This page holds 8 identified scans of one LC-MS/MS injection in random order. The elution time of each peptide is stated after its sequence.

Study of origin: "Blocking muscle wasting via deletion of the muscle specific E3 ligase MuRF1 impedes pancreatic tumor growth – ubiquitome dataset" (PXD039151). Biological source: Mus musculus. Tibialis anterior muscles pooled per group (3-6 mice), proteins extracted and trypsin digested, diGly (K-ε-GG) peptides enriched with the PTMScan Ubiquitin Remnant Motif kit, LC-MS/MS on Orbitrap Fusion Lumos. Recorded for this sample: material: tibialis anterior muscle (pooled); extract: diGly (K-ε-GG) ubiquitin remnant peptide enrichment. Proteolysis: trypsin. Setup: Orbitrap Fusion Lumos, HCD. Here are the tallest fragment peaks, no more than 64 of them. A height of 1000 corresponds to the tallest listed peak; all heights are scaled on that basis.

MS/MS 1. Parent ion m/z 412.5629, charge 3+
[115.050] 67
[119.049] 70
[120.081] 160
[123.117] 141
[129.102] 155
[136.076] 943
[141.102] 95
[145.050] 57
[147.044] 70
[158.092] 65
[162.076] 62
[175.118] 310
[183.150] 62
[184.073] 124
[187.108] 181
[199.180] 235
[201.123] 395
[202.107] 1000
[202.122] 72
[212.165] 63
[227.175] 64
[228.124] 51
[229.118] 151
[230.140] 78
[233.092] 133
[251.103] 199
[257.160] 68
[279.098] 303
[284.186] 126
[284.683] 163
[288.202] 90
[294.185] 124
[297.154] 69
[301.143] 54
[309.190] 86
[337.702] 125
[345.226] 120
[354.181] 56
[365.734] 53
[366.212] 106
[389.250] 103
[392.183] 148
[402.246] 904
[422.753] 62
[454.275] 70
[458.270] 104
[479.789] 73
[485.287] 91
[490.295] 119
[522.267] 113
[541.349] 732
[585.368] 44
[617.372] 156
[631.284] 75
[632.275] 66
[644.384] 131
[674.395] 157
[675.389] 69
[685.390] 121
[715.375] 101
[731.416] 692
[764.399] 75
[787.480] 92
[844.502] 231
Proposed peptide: YDIISK(+114.04)GAVR
Confidence in the match: confident
Labelled peaks:
136.08,imm Y
158.09,y1-NH3
175.12,y1
251.10,a2
257.16,y2-NH3
279.10,b2
345.23,y3
366.21,y6²⁺
392.18,b3
402.25,y4
422.75,y7²⁺
644.38,y5
731.42,y6
844.50,y7
Eluted at 35.7 min

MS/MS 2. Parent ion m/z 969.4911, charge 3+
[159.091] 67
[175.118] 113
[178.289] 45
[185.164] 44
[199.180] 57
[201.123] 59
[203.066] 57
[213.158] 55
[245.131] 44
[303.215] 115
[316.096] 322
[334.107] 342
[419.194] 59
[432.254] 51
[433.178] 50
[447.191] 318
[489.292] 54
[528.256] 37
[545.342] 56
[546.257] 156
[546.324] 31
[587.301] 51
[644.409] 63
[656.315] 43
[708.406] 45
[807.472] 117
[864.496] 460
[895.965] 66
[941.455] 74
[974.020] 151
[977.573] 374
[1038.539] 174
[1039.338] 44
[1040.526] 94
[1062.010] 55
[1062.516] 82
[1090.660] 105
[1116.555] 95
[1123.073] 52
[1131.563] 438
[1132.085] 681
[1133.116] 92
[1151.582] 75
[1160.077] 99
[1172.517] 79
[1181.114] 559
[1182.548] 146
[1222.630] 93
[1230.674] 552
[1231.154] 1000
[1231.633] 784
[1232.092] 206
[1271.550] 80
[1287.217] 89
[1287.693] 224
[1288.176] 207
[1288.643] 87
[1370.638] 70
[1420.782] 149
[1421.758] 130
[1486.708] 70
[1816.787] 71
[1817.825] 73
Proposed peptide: DSMIVVWERPASDGGSEILGYVLEKR
Confidence in the match: confident
Labelled peaks:
159.09,imm W
175.12,y1
185.16,IV-CO internal
203.07,b2
213.16,IV internal
245.13,MI internal
303.22,y2
316.10,b3-H2O
334.11,b3
419.19,a4
432.25,y3
447.19,b4
489.29,y8²⁺
528.26,b5-H2O
545.34,y4
546.26,b5
644.41,y5
807.47,y6
864.50,y7
895.97,y17²⁺
974.02,y18²⁺
977.57,y8
1038.54,y19²⁺
1090.66,y9
1116.56,b9
1123.07,y20-NH3²⁺
1131.56,y20²⁺
1181.11,y21²⁺
1420.78,y13
1486.71,b13
Eluted at 70.3 min

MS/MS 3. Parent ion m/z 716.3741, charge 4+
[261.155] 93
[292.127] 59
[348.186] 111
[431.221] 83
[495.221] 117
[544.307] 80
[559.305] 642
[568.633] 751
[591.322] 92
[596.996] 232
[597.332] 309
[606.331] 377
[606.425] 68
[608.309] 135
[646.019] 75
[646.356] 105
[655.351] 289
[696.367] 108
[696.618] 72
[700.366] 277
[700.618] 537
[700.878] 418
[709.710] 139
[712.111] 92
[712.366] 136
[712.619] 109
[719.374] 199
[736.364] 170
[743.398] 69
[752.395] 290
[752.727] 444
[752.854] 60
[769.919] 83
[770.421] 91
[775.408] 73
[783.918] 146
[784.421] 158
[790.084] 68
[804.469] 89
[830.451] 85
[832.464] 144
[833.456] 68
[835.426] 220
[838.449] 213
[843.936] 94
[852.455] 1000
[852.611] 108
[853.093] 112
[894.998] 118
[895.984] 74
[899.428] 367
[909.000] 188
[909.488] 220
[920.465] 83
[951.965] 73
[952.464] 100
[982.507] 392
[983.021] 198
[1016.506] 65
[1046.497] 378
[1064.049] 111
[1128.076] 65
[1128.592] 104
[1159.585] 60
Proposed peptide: SRVTFQLKAERSYHIFYQIM(+15.99)SNK
Confidence in the match: confident
Labelled peaks:
261.16,y2
292.13,YQ internal
348.19,y3
431.22,y4-CH4SO
495.22,y4
544.31,y5-CH4SO
568.63,b14³⁺
591.32,b5
606.33,b15³⁺
608.31,y5
655.35,b16³⁺
709.71,b17³⁺
712.11,p-NH3⁴⁺
712.37,p-NH3⁴⁺ 13C
712.62,p-NH3⁴⁺ 13C2
719.37,b6
736.36,y6
752.40,b18³⁺
752.73,b18³⁺ 13C
775.41,b13-NH3²⁺
783.92,b13²⁺
784.42,b13²⁺ 13C
790.08,b19³⁺
804.47,a7
832.46,b7
835.43,y7-CH4SO
843.94,b14-NH3²⁺
852.46,b14²⁺
899.43,y7
909.00,b15²⁺
951.97,y15²⁺
952.46,y15²⁺ 13C
1046.50,y8
1064.05,b17²⁺
1128.08,b18²⁺
1159.59,y9
Eluted at 48.2 min

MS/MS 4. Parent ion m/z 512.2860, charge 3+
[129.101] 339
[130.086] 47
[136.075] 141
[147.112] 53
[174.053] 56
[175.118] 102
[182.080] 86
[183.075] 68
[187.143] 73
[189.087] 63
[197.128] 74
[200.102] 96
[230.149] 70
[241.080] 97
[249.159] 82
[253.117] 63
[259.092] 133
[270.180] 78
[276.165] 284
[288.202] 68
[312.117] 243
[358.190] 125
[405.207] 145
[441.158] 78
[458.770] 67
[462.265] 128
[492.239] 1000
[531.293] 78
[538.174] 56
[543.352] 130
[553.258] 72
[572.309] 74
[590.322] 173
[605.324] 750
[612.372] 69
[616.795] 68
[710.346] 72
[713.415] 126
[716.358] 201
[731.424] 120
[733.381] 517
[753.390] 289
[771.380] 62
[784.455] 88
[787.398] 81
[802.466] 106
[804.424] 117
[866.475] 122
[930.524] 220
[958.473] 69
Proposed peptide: TKTIVSTAQISETR
Confidence in the match: confident
Labelled peaks:
175.12,y1
189.09,ST internal
200.10,AQ internal
230.15,b2
276.17,y2
358.19,y6-H2O²⁺
405.21,y3
492.24,y4
543.35,b5
605.32,y5
612.37,b6-H2O
713.42,b7-H2O
716.36,y6-NH3
731.42,b7
733.38,y6
784.46,b8-H2O
787.40,y7-NH3
802.47,b8
804.42,y7
930.52,b9
Probable co-eluting peptide: GVLYQTVSR (2+), giving b3 270.18, y4 462.27, y5 590.32, y6 753.39, y7 866.48
Eluted at 34.6 min

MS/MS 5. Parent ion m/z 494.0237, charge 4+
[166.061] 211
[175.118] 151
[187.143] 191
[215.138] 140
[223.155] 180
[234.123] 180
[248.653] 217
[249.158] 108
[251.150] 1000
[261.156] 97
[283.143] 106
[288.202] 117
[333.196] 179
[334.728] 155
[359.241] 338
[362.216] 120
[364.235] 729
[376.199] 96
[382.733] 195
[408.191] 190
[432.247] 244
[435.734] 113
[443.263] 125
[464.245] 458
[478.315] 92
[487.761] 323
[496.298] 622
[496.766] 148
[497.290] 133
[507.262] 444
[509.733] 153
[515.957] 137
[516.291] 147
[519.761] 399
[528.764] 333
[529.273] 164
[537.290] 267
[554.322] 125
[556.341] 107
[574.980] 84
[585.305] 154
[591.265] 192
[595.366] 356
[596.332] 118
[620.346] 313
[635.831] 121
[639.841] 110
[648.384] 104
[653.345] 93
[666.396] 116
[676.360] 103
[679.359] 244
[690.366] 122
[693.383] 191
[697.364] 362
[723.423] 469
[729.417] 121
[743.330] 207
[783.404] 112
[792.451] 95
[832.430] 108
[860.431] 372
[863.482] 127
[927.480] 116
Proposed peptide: IHLPK(+114.04)TLEGM(+15.99)GAVHALR
Confidence in the match: confident
Labelled peaks:
175.12,y1
187.14,TL-CO internal
215.14,TL internal
223.16,a2
248.65,y4²⁺
251.15,b2
288.20,y2
359.24,y3
362.22,y7²⁺
364.24,b3
432.25,y9-CH4SO²⁺
435.73,y8²⁺
464.25,y9²⁺
496.30,y4
496.77,y10-CH4SO²⁺
519.76,y10-H2O²⁺
528.76,y10²⁺
537.29,y14³⁺
574.98,y15³⁺
585.31,y11²⁺
595.37,y5
635.83,y12²⁺
666.40,y6
723.42,y7
863.48,y9-CH4SO
927.48,y9
Eluted at 43.0 min

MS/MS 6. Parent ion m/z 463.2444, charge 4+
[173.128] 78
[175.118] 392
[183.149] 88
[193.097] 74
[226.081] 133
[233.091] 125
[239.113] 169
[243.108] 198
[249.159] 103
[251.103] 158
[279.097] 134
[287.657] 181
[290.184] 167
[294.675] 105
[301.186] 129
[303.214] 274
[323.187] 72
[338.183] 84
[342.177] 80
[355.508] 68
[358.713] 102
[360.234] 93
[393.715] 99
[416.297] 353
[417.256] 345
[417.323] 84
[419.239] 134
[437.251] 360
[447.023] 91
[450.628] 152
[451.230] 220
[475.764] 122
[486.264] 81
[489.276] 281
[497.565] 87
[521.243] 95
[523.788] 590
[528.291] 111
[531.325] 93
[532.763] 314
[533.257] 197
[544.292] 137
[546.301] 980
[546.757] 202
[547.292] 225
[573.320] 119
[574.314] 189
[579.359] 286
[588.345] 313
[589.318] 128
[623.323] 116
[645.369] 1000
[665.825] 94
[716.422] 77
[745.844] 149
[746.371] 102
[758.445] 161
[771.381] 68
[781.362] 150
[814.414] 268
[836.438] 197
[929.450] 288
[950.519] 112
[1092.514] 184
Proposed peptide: YDGGHKLTGYIVEK(+114.04)R
Confidence in the match: confident
Labelled peaks:
175.12,y1
251.10,a2
279.10,b2
323.19,y4²⁺
417.26,y2
528.29,y3-H2O
546.30,y3
546.76,b10²⁺
645.37,y4
758.45,y5
771.38,b7
929.45,b9
1092.51,b10
Probable co-eluting peptide: NQVPINVHANPGK (3+), giving b2 243.11, y3 301.19, b3 342.18, y5 486.26, y6 623.32, y8 836.44
Eluted at 32.0 min

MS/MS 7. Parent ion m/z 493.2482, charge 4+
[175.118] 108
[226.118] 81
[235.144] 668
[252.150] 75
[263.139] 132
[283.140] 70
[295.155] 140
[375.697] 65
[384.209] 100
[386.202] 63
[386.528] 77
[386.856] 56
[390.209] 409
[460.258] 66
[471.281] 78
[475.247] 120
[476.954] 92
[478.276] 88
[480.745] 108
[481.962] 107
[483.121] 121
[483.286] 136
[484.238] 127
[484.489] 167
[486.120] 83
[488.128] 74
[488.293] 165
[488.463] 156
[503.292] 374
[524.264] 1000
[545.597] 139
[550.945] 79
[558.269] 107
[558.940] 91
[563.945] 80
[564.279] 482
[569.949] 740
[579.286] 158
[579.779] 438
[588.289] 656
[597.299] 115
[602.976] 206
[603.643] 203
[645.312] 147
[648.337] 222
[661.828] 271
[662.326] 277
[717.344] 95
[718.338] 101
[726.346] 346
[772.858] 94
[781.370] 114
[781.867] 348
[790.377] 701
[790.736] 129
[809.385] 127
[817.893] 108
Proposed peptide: YVKQEFQSK(+114.04)EERER
Confidence in the match: confident
Labelled peaks:
175.12,y1
235.14,a2
263.14,b2
295.16,y4²⁺
386.20,KQE internal
460.26,y3
480.75,y6²⁺
524.26,y7²⁺
569.95,y12³⁺
579.29,y8-H2O²⁺
579.78,y8-NH3²⁺
588.29,y8²⁺
602.98,y13³⁺
648.34,b5
661.83,y9²⁺
662.33,y9²⁺ 13C
717.34,y10-H2O²⁺
718.34,y5
726.35,y10²⁺
781.37,y11-H2O²⁺
781.87,y11-NH3²⁺
790.38,y11²⁺
Eluted at 18.0 min

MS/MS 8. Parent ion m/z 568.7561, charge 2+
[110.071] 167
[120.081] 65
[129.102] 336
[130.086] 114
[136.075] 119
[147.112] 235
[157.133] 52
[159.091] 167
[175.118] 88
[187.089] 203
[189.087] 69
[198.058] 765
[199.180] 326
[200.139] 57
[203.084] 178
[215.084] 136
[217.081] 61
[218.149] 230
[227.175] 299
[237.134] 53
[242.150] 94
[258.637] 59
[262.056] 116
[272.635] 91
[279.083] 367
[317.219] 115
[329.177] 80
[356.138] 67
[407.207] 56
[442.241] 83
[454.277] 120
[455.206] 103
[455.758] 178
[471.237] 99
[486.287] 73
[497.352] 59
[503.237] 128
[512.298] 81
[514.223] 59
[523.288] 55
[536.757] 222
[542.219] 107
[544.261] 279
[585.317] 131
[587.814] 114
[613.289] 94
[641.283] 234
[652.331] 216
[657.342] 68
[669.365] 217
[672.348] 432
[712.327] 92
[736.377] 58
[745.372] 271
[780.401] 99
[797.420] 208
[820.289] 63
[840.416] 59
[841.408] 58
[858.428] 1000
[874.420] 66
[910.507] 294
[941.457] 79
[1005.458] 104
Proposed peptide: MM(+15.99)WSMHVAK
Confidence in the match: confident
Labelled peaks:
110.07,imm H
129.10,y1-H2O
130.09,y1-NH3
147.11,y1
159.09,imm W
200.14,y2-H2O
215.08,b2-CH4SO
218.15,y2
279.08,b2
317.22,y3
356.14,SMH internal
454.28,y4
455.21,SMHV internal
471.24,y8-CH4SO²⁺
503.24,y8²⁺
536.76,p-CH4SO²⁺
542.22,WSMH internal
585.32,y5
672.35,y6
820.29,b6
840.42,y7-H2O
841.41,y7-NH3
858.43,y7
1005.46,y8
Eluted at 39.6 min